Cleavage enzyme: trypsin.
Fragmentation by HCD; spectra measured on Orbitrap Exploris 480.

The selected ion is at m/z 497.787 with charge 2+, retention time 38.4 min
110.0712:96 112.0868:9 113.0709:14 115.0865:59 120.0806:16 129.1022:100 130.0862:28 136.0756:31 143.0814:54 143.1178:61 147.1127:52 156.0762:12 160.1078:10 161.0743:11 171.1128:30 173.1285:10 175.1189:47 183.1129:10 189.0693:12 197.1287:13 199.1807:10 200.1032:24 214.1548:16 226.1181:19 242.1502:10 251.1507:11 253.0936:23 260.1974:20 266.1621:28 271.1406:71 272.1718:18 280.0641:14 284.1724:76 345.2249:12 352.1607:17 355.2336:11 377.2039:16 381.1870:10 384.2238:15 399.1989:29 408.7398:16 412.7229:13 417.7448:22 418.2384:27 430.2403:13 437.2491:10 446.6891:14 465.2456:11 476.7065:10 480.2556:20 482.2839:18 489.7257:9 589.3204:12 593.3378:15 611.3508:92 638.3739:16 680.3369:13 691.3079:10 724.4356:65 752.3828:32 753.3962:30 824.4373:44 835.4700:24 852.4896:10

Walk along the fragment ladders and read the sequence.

With a charge of 2+, the precursor at m/z 497.787 amounts to 993.559 Da as a neutral molecule.

The y ladder begins at 19.018 (water plus a proton) and is read from the C-terminus:
y1 147.1127: +128.0949 = K
y2 284.1724: +137.0597 = H
y3 399.1989: +115.0265 = D
y5 611.3508: +212.1519 = possibly L/I + V (order not shown)
y6 724.4356: +113.0848 = L/I
y7 852.4896: +128.0540 = Q
From the last y ion up to MH+: 142.08 = a gap consistent with A + A

From the N-terminus, the b series, with one proton (1.007) as its origin:
b2 143.0814: +142.0741 = a gap consistent with A + A
b3 271.1406: +128.0592 = Q
b4 384.2238: +113.0832 = L/I

The steps fix {142.0741}QL{212.1519}DHK, where a mass stands for residues that they leave open. Leu and Ile weigh the same, so both are written L.

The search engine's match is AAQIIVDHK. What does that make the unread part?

The gap of 142.0741 is AA, calculated 142.074.
The gap of 212.1519 is IV, calculated 212.152.
Whole peptide: calculated 993.561 Da, measured 993.559.

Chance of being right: 99%
Ions assigned: 110.0712 -> Imm-H | 115.0865 -> a2 | 129.1022 -> y1-H2O | 130.0862 -> y1-NH3 | 143.0814 -> b2 | 147.1127 -> y1 | 200.1032 -> internal-AQ | 214.1548 -> internal-QI-CO | 242.1502 -> internal-QI | 253.0936 -> internal-DH | 266.1621 -> y2-H2O | 271.1406 -> b3 | 284.1724 -> y2 | 352.1607 -> internal-VDH | 355.2336 -> internal-QII | 381.1870 -> y3-H2O | 384.2238 -> b4 | 399.1989 -> y3 | 417.7448 -> y7-H2O++ | 418.2384 -> y7-NH3++ | 465.2456 -> internal-IVDH | 480.2556 -> y4-H2O | 593.3378 -> y5-H2O | 611.3508 -> y5 | 724.4356 -> y6 | 835.4700 -> y7-NH3 | 852.4896 -> y7